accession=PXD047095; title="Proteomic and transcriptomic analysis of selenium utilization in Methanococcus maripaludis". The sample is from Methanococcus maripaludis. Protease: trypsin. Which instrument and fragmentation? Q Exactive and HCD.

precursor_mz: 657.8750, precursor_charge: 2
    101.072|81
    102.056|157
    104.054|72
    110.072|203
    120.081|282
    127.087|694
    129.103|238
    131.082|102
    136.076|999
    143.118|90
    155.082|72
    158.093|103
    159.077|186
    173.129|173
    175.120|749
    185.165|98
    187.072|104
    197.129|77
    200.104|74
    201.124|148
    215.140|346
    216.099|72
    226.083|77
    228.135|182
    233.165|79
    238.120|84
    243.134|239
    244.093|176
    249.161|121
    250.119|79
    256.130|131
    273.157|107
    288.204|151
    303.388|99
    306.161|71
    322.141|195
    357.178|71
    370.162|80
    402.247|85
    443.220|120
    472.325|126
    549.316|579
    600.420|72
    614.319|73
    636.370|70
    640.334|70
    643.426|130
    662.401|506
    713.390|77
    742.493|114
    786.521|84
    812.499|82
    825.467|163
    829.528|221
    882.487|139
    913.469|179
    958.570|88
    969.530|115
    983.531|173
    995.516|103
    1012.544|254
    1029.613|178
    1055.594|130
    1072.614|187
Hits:
1) IENESVK(carb)ALLR	0.90
PTMs: carbamylation on K7
Elemental formula: C56H99N17O19
Monoisotopic mass: 1313.7303 Da
Error: +3.9 ppm
Intensity explained: 26%
Bond coverage: 8 of 10
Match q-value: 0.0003
Neutral mass: 1313.735 Da
Stretches of unproven order: I1-E2, A8-L9
Fragment matches:
- immonium E, 102.056
- y1-NH3, 158.093
- y1, 175.120
- a2, 215.140
- b2, 243.134
- y2, 288.204
- b3, 357.178
- y4, 472.325
- y5, 643.426
- y6, 742.493
- y7-NH3, 812.499
- y7, 829.528
- y8, 958.570
- y9-NH3, 1055.594
- y9, 1072.614